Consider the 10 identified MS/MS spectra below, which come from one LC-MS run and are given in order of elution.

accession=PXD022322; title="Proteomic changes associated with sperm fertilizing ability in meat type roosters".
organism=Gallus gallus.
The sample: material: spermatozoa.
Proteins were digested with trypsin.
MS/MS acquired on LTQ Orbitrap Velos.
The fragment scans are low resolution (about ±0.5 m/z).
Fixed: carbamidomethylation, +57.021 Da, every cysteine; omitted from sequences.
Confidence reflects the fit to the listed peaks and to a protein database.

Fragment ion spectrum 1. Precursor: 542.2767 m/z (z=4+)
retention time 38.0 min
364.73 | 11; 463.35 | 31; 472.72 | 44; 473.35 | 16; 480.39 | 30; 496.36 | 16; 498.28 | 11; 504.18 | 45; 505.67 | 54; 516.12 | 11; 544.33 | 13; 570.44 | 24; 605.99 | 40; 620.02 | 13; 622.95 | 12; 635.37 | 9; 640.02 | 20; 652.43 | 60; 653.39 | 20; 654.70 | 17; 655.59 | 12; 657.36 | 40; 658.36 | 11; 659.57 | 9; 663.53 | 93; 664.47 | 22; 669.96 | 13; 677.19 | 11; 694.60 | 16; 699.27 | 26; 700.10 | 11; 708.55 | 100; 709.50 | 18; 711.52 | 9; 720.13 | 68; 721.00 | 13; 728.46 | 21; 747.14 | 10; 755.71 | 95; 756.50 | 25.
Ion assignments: 364.73 -> b7^2, 472.72 -> b13^3, 473.35 -> b4, 504.18 -> y13^3, 505.67 -> b14^3 or b10-18^2, 544.33 -> b5, 570.44 -> y9^2, 605.99 -> y10^2, 635.37 -> y5-17, 640.02 -> b12^2, 652.43 -> y5, 653.39 -> y5 M+1, 657.36 -> b6, 658.36 -> b6 M+1, 663.53 -> y11^2, 708.55 -> b13^2, 720.13 -> y12^2, 728.46 -> b7, 755.71 -> y13^2
Candidates, best first:
- HYTAAIALDAHNHVLYSNR: 99%
Formula: C96H144N30O28
Measured neutral mass: 2165.078 Da

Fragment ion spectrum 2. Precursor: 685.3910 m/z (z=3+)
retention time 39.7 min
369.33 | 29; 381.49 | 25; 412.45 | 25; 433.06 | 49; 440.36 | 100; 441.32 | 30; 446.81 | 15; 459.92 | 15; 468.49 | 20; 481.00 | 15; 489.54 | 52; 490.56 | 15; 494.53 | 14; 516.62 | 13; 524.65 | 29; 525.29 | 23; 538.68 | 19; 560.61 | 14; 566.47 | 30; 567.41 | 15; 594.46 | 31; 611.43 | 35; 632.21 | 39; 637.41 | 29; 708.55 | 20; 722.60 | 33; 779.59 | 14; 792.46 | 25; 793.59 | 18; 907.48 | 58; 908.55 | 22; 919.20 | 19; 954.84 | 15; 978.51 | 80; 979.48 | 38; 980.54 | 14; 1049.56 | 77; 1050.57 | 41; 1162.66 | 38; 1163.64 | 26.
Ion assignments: 369.33 -> b3, 440.36 -> b4, 441.32 -> b4 M+1, 446.81 -> b9^2, 489.54 -> y10^2, 494.53 -> b10-18^2, 525.29 -> y11^2, 566.47 -> a6, 594.46 -> b6, 632.21 -> b13^2, 722.60 -> b7, 779.59 -> b8, 792.46 -> y8, 907.48 -> y9, 908.55 -> y9 M+1, 919.20 -> b19^2, 954.84 -> b20^2, 978.51 -> y10, 979.48 -> y10 M+1, 1049.56 -> y11, 1050.57 -> y11 M+1, 1162.66 -> y12, 1163.64 -> y12 M+1
Candidates, best first:
- RIVAPGKGILAADESTGSIAK: 99%
Formula: C89H156N26O29
Measured neutral mass: 2053.151 Da

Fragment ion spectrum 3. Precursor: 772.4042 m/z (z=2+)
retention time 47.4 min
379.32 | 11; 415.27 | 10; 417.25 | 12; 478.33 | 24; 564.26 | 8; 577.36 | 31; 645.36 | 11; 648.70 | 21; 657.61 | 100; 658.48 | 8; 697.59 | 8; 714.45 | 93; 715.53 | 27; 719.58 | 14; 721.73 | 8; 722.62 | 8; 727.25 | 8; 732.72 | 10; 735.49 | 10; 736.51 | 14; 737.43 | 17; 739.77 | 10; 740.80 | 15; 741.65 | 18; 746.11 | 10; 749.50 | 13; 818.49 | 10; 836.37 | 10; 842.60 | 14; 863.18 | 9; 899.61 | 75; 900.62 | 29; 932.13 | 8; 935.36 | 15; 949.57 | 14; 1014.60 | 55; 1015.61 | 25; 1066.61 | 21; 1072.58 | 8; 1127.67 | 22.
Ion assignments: 379.32 -> y3, 417.25 -> b3, 478.33 -> y4, 577.36 -> y5, 645.36 -> b5, 657.61 -> y11^2, 714.45 -> y6, 715.53 -> y6 M+1, 721.73 -> y12^2, 842.60 -> y7, 899.61 -> y8, 900.62 -> y8 M+1, 949.57 -> b8-18, 1014.60 -> y9, 1015.61 -> y9 M+1, 1066.61 -> b9, 1127.67 -> y10
Candidates, best first:
- TEWLDGKHVVFGR: 99%
Formula: C71H106N20O19
Measured neutral mass: 1542.794 Da

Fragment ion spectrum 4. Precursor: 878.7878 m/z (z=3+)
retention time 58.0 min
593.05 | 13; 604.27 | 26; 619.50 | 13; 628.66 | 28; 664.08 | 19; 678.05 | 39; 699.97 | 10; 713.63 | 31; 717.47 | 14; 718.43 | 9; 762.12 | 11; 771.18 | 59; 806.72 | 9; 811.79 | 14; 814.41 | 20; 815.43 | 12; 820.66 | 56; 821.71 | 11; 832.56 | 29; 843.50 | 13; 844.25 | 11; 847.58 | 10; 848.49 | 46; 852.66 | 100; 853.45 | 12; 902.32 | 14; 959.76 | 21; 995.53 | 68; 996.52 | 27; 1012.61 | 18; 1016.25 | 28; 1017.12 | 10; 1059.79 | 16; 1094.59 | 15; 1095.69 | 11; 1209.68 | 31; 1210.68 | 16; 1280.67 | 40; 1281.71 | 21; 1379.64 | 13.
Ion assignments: 593.05 -> b12^2, 604.27 -> y5, 619.50 -> b13-18^2, 628.66 -> b13^2, 678.05 -> b14^2, 713.63 -> b15^2, 717.47 -> y6, 771.18 -> b16^2, 814.41 -> y7-18, 820.66 -> b17^2, 832.56 -> y7, 902.32 -> b18^2, 959.76 -> b19^2, 995.53 -> y8, 996.52 -> y8 M+1, 1012.61 -> b10, 1016.25 -> b20^2, 1059.79 -> b21^2, 1094.59 -> y9, 1209.68 -> y10, 1210.68 -> y10 M+1, 1280.67 -> y11, 1281.71 -> y11 M+1, 1379.64 -> y12
Candidates, best first:
- LQKRGTGGVDTAAVADVYDISNLDR: 90%
Formula: C111H184N34O40
Measured neutral mass: 2633.342 Da

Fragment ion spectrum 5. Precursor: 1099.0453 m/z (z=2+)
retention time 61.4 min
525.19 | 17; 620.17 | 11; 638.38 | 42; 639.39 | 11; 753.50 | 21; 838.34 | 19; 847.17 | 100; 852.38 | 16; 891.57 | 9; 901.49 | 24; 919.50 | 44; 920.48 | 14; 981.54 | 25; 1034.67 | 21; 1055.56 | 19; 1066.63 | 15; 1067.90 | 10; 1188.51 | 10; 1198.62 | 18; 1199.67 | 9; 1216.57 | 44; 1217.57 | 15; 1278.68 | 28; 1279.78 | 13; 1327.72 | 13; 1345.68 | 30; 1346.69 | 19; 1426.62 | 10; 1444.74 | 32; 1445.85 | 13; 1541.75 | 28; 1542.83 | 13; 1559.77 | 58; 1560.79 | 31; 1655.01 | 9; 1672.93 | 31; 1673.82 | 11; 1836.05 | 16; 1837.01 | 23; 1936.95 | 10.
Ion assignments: 525.19 -> y4, 638.38 -> y5, 639.39 -> y5 M+1, 753.50 -> y6, 847.17 -> y15^2, 852.38 -> y7, 891.57 -> a8, 901.49 -> b8-18, 919.50 -> b8, 920.48 -> b8 M+1, 981.54 -> y8, 1034.67 -> y18^2, 1198.62 -> b11-18, 1199.67 -> b11-18 M+1, 1216.57 -> b11, 1217.57 -> b11 M+1, 1278.68 -> y11, 1279.78 -> y11 M+1, 1327.72 -> b12-18, 1345.68 -> b12, 1346.69 -> b12 M+1, 1444.74 -> b13, 1445.85 -> b13 M+1, 1541.75 -> b14-18, 1542.83 -> b14-18 M+1, 1559.77 -> b14, 1560.79 -> b14 M+1, 1672.93 -> b15, 1673.82 -> b15 M+1, 1836.05 -> b16, 1936.95 -> b17
Candidates, best first:
- EIFDSRGNPTVEVDLYTNK: 99%
Formula: C96H149N25O34
Measured neutral mass: 2196.076 Da

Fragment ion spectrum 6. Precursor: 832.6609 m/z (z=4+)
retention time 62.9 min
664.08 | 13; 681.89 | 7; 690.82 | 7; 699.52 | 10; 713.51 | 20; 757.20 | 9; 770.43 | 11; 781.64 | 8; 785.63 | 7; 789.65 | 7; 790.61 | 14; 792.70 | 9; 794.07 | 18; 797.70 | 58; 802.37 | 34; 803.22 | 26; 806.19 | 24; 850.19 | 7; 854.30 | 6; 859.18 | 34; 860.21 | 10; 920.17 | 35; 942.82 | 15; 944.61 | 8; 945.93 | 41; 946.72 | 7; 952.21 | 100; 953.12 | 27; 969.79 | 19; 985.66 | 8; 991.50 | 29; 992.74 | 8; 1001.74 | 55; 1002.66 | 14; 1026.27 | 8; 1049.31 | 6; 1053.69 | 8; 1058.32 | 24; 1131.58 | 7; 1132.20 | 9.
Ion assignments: 664.08 -> b11^2, 713.51 -> b12^2, 802.37 -> y13^2, 859.18 -> y14^2, 920.17 -> b15^2, 945.93 -> y23^3, 952.21 -> y15^2, 991.50 -> y24^3, 1001.74 -> y16^2, 1058.32 -> y17^2, 1131.58 -> y18^2
Candidates, best first:
- GIWHNNDKTFLVWINEEDHTRVISM(+15.99)EK: 90%
Formula: C148H223N41O45S
Measured neutral mass: 3326.614 Da

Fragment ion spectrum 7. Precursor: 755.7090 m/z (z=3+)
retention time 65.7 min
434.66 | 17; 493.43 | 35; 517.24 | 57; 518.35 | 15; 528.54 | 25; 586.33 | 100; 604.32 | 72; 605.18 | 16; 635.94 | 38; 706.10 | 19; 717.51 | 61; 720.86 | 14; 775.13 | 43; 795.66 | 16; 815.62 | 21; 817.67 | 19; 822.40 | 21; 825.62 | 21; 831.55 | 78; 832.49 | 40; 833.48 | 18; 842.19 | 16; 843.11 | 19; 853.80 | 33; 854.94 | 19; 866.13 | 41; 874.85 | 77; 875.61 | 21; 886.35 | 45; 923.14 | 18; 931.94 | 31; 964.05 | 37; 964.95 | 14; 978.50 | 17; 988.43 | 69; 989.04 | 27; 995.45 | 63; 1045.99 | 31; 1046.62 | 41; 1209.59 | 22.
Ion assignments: 493.43 -> b11^2, 517.24 -> y4, 518.35 -> y4 M+1, 528.54 -> b6 or b12^2, 586.33 -> b13^2, 604.32 -> y5, 605.18 -> y5 M+1, 635.94 -> b14^2, 717.51 -> y6 or b15^2, 775.13 -> b16^2, 822.40 -> b17-18^2, 831.55 -> b17^2, 866.13 -> b18-18^2, 874.85 -> b18^2, 886.35 -> b10, 923.14 -> b19-18^2, 931.94 -> b19^2, 978.50 -> y8-17, 988.43 -> b20^2, 995.45 -> y8, 1045.99 -> b21^2, 1209.59 -> y10
Candidates, best first:
- RGTGGVDTAAVADVYDISNLDR: 99%
Formula: C94H153N29O36
Measured neutral mass: 2264.105 Da

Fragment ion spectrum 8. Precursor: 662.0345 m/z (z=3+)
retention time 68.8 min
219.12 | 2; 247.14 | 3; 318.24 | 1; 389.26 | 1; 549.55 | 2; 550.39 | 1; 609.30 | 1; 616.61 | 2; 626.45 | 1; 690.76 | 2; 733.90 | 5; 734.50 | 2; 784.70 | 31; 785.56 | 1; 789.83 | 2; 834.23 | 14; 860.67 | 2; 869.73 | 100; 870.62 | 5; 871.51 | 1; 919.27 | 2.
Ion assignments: 247.14 -> b2, 733.90 -> y13^2, 784.70 -> y14^2, 789.83 -> b15^2, 834.23 -> y15^2, 860.67 -> y16-18^2, 869.73 -> y16^2, 919.27 -> y17^2
Candidates, best first:
- FVAVTSTNAAKIFNLYPK: 90%
Formula: C94H146N22O25
Measured neutral mass: 1983.082 Da

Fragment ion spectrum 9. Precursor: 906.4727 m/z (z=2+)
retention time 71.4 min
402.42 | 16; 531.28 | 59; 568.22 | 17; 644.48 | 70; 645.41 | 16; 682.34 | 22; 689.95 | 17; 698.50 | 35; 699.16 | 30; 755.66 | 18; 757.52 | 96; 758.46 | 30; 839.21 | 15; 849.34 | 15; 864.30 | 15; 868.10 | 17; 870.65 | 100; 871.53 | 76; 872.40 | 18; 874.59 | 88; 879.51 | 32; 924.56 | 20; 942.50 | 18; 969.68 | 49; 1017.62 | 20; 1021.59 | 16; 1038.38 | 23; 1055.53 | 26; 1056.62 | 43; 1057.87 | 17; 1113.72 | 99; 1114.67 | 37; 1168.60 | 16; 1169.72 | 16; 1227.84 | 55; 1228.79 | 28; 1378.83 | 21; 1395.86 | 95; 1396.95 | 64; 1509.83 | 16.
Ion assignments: 402.42 -> y3, 531.28 -> y4, 568.22 -> b6-17, 644.48 -> y5, 645.41 -> y5 M+1, 682.34 -> b7-17, 698.50 -> y13^2, 755.66 -> y14^2, 757.52 -> y6, 758.46 -> y6 M+1, 870.65 -> y7, 924.56 -> b10-18, 942.50 -> b10, 969.68 -> y8, 1055.53 -> b11, 1056.62 -> y9, 1113.72 -> y10, 1114.67 -> y10 M+1, 1168.60 -> b12, 1227.84 -> y11, 1228.79 -> y11 M+1, 1378.83 -> y13-17, 1395.86 -> y13, 1396.95 -> y13 M+1, 1509.83 -> y14
Candidates, best first:
- ACANPANGSVILLENLR: 99%
Formula: C76H130N24O25S
Measured neutral mass: 1810.931 Da

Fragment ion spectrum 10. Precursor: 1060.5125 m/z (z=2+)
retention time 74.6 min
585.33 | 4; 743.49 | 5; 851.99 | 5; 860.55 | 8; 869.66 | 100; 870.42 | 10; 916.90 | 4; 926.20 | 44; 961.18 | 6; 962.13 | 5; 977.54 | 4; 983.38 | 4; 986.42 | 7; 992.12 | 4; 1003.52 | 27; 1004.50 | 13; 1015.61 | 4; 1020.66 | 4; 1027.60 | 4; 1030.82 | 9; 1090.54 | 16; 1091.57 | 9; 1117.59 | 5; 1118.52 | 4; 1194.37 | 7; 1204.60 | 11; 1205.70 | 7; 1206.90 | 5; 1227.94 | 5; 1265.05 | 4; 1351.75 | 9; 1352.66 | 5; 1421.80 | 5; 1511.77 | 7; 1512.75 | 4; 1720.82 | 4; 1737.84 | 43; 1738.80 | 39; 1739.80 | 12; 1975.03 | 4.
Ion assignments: 585.33 -> y4, 743.49 -> y6, 860.55 -> y14-18^2, 869.66 -> y14^2, 926.20 -> y15^2, 1003.52 -> y8, 1004.50 -> y8 M+1, 1090.54 -> y9, 1091.57 -> y9 M+1, 1117.59 -> b10, 1118.52 -> b10 M+1, 1204.60 -> y10, 1205.70 -> y10 M+1, 1351.75 -> y11, 1352.66 -> y11 M+1, 1511.77 -> y12, 1512.75 -> y12 M+1, 1720.82 -> y14-17, 1737.84 -> y14, 1738.80 -> y14 M+1
Candidates, best first:
- VVALPECFNSPYGTQYFK: 99%
Formula: C99H142N22O28S
Measured neutral mass: 2119.010 Da